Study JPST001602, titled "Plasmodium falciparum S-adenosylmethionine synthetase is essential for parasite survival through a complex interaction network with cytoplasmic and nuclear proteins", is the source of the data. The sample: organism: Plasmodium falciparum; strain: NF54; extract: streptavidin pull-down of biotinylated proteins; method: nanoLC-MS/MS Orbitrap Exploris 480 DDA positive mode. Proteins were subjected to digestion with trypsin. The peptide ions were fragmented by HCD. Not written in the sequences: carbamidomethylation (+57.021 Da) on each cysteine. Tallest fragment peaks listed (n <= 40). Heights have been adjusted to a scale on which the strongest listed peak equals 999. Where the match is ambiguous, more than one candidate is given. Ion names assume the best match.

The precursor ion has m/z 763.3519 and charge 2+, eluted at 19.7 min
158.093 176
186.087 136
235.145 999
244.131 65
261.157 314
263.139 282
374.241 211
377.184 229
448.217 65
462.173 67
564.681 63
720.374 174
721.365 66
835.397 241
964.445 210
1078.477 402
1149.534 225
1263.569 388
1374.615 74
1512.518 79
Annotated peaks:
261.16	y2 +NK
374.24	y3 +L
720.37	y6 +SCV
835.40	y7 +D
964.45	y8 +E
1078.48	y9 +N
1149.53	y10 +A
1263.57	y11 +N
263.14	b2 +YV
377.18	b3 +N
448.22	b4 +A
244.13	y2-NH3
235.15	a2
158.09	NA-CO internal
186.09	NA internal
Call: YVNANEDSCVLNK (99%)
Molecular formula: C63H100N18O24S
Precursor mass error: +0.9 ppm
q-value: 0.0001
Neutral mass: 1524.689 Da
Order not shown by the fragments: Y1-V2, S8-V10, N12-K13